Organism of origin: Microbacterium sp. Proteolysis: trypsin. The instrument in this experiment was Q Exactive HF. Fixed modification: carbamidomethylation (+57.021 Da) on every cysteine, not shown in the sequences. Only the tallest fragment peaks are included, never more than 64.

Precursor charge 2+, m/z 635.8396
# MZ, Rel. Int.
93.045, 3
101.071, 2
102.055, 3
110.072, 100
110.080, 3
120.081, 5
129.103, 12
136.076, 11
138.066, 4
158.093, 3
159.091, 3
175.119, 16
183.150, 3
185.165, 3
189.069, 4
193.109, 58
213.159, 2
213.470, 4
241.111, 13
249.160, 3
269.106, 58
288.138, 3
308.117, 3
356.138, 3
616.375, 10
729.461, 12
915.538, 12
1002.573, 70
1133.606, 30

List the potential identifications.
1. HMSWLASIGLR, probability 99%

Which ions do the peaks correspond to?
110.072 imm(H), 158.093 y1-NH3, 159.091 imm(W), 175.119 y1, 241.111 a2, 269.106 b2, 356.138 b3, 616.375 y6, 729.461 y7, 915.538 y8, 1002.573 y9, 1133.606 y10